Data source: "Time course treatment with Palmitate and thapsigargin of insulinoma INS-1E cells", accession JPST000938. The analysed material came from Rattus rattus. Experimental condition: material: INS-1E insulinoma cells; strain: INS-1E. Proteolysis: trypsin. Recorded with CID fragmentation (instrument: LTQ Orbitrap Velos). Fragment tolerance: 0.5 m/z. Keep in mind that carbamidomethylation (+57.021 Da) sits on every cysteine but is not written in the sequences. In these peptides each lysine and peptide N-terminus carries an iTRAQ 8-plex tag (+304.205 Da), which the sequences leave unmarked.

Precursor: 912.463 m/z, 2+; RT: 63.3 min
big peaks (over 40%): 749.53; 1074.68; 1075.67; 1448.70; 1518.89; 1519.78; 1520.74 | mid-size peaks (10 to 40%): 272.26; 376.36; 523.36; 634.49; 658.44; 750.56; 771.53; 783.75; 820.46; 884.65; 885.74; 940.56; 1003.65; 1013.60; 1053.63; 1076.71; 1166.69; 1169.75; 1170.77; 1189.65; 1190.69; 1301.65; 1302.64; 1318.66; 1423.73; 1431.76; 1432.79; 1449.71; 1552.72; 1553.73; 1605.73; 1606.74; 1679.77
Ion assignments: 272.26 y2+, 376.36 b1+, 523.36 b2+, 658.44 y5+, 771.53 y6+, 884.65 y7+, 885.74 y7+ M+1, 940.56 b5+, 1013.60 y8+, 1053.63 b6+, 1166.69 b7+, 1301.65 y10+, 1302.64 y10+ M+1, 1423.73 b9+, 1431.76 y11-NH3+, 1432.79 y11-NH3+ M+1, 1448.70 y11+, 1449.71 y11+ M+1, 1552.72 b10+, 1553.73 b10+ M+1
Hits:
  AFCQELLQEEPR - 99%
Modifications: only the fixed ones
Elemental formula: C72[13C]7H126N21[15N]O25S
Explained intensity: 40%
Bond coverage: 8 of 11
From protein: Retinol dehydrogenase 14 (Rdh14, A6HAN7)
Protein positions: 122-133
Neutral mass: 1822.911 Da
Stretches of unproven order: C3-Q4, Q8-E9, P11-R12